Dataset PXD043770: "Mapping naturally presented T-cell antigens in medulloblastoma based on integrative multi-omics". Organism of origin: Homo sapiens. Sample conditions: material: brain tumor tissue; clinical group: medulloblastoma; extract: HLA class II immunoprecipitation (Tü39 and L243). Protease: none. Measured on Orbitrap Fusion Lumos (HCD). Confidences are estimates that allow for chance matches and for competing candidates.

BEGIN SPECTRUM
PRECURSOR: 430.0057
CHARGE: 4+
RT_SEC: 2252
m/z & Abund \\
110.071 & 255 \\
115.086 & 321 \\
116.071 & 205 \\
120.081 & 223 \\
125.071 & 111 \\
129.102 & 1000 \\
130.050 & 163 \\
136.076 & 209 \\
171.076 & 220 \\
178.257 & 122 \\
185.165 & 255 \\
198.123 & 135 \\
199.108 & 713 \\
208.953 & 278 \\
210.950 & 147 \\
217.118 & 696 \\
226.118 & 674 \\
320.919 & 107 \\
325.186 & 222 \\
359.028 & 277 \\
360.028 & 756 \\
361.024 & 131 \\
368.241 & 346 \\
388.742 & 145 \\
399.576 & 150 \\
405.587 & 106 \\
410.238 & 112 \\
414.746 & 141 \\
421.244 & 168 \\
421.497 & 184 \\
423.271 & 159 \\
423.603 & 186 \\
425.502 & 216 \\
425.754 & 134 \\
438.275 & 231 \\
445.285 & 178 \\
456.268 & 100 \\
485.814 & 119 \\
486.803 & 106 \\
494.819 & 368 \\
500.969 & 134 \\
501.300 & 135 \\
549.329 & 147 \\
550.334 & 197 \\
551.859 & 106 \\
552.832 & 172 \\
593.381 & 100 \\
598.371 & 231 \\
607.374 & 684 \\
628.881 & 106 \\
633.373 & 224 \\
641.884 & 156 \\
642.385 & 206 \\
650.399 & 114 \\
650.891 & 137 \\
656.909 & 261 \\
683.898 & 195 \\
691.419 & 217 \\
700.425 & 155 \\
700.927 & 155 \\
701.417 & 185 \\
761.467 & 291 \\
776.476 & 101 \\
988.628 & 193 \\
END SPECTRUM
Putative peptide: LVRYTKKVPQVSTPT
How sure: high
Theoretical neutral mass: 1715.9934 Da
Precursor error: +0.2 ppm
Cleavages seen: 8 of 14
Taxon: Homo sapiens
Order not shown by the fragments: L1-T5, P9-Q10, P14-T15
Labelled peaks:
ion	m/z
y2+ +PT	217.118
b5+	633.373
b6+ +K	761.467
b7++ +K	445.285
b8+ +V	988.628
b8++	494.819
b10++ +PQ	607.374
b11++ +V	656.909
b11+++	438.275
b12++ +S	700.425
b13+++ +T	500.969
y2-H2O+	199.108
b8-H2O++	485.814
b10-H2O++	598.371
b12-H2O++	691.419
a2+	185.165
precursor-H2O++++	425.502
int VPQ	325.186
imm(Y)	136.076
precursor-H2O++++ 13C	425.754
b13+++ 13C	501.300
b12++ 13C	700.927